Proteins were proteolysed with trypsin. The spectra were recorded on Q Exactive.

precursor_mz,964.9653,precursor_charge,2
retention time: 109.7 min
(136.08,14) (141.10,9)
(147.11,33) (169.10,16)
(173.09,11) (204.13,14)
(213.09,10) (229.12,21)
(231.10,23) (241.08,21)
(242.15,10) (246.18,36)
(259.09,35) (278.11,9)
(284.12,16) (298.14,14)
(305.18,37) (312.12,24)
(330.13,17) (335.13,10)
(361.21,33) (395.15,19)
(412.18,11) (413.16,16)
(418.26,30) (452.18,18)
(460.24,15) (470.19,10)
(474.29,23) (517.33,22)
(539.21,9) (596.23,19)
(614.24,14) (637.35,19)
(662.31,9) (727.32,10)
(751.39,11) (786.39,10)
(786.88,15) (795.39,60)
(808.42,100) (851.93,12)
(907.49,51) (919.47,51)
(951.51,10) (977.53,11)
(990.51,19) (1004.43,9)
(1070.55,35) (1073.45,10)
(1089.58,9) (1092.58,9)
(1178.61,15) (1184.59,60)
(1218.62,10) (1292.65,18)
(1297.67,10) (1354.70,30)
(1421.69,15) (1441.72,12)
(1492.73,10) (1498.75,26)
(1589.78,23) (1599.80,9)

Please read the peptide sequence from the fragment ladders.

The precursor is at m/z 964.9653, its charge is 2+, and its neutral mass is 1927.916 Da.

Reading the y ions from the C-terminus, with water plus a proton (19.018) as the start:
y1 147.11: +128.09 = K
y2 246.18: +99.07 = V
y3 361.21: +115.03 = D
y4 474.29: +113.08 = L/I
y5 637.35: +163.06 = Y
y6 751.39: +114.04 = N
y7 808.42: +57.03 = G
y8 907.49: +99.07 = V
y9 1070.55: +163.06 = Y
y10 1184.59: +114.04 = N
y11 1297.67: +113.08 = L/I
y12 1354.70: +57.03 = G
y13 1441.72: +87.02 = S
y14 1498.75: +57.03 = G
y15 1599.80: +101.05 = T
MH+ minus the last y ion: 329.12 = a stretch that the mass alone does not identify

b series from the N-terminal end, starting value H+ (1.007):
b2 259.09: +258.08 = possibly E + E
b3 330.13: +71.04 = A

So far the sequence reads [258.08]ATGSGLNYVGNYLDVK, with masses in place of the unread parts. Read L as L or I.

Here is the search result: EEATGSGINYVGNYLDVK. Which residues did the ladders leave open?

The gap of 258.08 is EE, calculated 258.085.
The peptide's calculated mass is 1927.916 Da.

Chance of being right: 99%
Fragment assignments:
- y1, 147.11
- y2, 246.18
- y3, 361.21
- y4, 474.29
- y5, 637.35
- y6, 751.39
- y7, 808.42
- y8, 907.49
- y9, 1070.55
- y10, 1184.59
- y11, 1297.67
- y12, 1354.70
- y13, 1441.72
- y14, 1498.75
- y15, 1599.80
- b2, 259.09
- b3, 330.13
- b2-H2O, 241.08
- b3-H2O, 312.12
- b4-H2O, 413.16
- b5-H2O, 470.19
- b7-H2O, 614.24
- b8-H2O, 727.32
- b10-H2O, 1004.43
- a2, 231.10
- internal AT, 173.09
- internal LD, 229.12
- internal NY, 278.11
- internal GNY, 335.13
- imm. Y, 136.08
Likely also present: AAVAWEPGKPLSIEEVEVAPPNAHEVR (3+), giving b3 242.15, y8 919.47, y9 990.51, y10 1089.58, y11 1218.62